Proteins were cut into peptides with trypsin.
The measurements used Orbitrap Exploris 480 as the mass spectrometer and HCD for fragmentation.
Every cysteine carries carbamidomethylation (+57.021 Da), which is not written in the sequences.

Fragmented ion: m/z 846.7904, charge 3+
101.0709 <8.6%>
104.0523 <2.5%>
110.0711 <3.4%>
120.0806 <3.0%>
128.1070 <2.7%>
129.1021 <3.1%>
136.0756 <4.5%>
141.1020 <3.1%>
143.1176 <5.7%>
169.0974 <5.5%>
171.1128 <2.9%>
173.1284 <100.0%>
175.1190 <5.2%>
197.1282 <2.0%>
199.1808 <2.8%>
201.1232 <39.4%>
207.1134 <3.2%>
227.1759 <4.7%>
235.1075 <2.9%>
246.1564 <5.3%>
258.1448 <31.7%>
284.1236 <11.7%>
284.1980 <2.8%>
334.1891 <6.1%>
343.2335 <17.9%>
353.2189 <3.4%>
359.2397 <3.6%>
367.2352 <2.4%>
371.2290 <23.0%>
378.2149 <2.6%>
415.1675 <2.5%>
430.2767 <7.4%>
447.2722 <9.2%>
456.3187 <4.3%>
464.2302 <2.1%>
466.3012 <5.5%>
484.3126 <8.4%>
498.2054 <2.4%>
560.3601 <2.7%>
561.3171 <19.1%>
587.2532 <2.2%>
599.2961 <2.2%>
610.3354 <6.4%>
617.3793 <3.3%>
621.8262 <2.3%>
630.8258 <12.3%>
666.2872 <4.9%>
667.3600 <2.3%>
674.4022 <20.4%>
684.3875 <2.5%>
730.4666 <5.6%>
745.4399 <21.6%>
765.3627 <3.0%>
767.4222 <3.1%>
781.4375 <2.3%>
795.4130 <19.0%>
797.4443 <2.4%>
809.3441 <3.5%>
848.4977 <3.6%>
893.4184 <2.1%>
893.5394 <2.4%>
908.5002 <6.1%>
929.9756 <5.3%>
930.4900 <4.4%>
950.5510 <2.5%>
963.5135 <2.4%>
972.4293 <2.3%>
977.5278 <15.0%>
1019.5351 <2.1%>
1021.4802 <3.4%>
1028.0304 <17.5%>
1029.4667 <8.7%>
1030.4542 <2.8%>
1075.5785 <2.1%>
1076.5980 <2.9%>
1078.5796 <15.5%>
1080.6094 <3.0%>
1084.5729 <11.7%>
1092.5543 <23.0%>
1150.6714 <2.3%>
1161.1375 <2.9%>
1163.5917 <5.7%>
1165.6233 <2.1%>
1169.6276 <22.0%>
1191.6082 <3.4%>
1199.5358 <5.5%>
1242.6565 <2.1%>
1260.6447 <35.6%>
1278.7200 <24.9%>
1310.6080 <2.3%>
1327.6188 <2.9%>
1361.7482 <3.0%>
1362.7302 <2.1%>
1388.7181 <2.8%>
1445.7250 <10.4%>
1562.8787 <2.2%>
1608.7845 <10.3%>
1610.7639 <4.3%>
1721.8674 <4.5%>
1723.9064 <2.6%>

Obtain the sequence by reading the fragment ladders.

The precursor sits at m/z 846.7904 with charge 3+, so the neutral mass is 2537.349 Da.

y series, reading in from the C-terminus, initial value water plus a proton (19.018):
y1 175.1190: +156.1012 = R
y2 246.1564: +71.0374 = A
y3 359.2397: +113.0833 = L/I
y4 430.2767: +71.0370 = A
y5 561.3171: +131.0404 = M
y6 674.4022: +113.0851 = L/I
y7 745.4399: +71.0377 = A
y9 977.5278: +232.0879 = tentatively M + T, order unknown
y10 1092.5543: +115.0265 = D
y11 1163.5917: +71.0374 = A
y12 1260.6447: +97.0530 = P
y14 1445.7250: +185.0803 = tentatively A + N, or G + Q, order unknown
y15 1608.7845: +163.0595 = Y
y16 1721.8674: +113.0829 = L/I
Delta (MH+ - last y): 816.49 = an unread stretch

The b ions, taken from the N-terminus, build up from a proton (1.007):
b2 201.1232: +200.1159 = tentatively L/I + S, or T + V, order unknown
b3 258.1448: +57.0216 = G
b4 371.2290: +113.0842 = L/I
b5 484.3126: +113.0836 = L/I
b(n) 1150.6714: +666.3588 = an unread stretch
b(n) 1278.7200: +128.0486 = Q

Given the precursor mass, the b ion at 484.3126 and the y ion at 1721.8674 break bonds that are 333.18 apart: an unread stretch
Given the precursor mass, the b ion at 1150.6714 and the y ion at 1445.7250 break bonds that are 57.03 apart: G

The steps fix [200.1159]GLL[333.18]LYGQPAD[232.0879]ALMALAR, where a mass stands for residues that they leave open. Read L as L or I.

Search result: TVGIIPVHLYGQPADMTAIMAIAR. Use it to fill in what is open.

200.1159: TV, 200.116 by calculation
333.18: PVH, 333.180 by calculation
232.0879: MT, 232.088 by calculation
Its calculated mass is 2537.350 Da, and the precursor gives 2537.349.

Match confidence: confident, 99%
Matched peaks: immonium Q (101.0709), immonium M (104.0523), immonium H (110.0711), immonium Y (136.0756), PA-CO internal (141.1020), GI-CO internal (143.1176), PA internal (169.0974), GI internal (171.1128), a2 (173.1284), y1 (175.1190), PV internal (197.1282), II-CO internal (199.1808), b2 (201.1232), II internal (227.1759), y2 (246.1564), b3 (258.1448), PAD internal (284.1236), GII internal (284.1980), PVH internal (334.1891), a4 (343.2335), b4-H2O (353.2189), y3 (359.2397), b4 (371.2290), PADM internal (415.1675), y4 (430.2767), IPVH internal (447.2722), a5 (456.3187), b5-H2O (466.3012), b5 (484.3126), y5 (561.3171), PADMTA internal (587.2532), PVHLY internal (610.3354), y12-H2O++ (621.8262), y12++ (630.8258), PVHLYG internal (667.3600), y6 (674.4022), y7 (745.4399), y17++ (929.9756), y9 (977.5278), y19++ (1028.0304), y20++ (1084.5729), y10 (1092.5543), b11 (1150.6714), y11 (1163.5917), y22++ (1169.6276), y12 (1260.6447), b12 (1278.7200), y14 (1445.7250), y15 (1608.7845), y16 (1721.8674)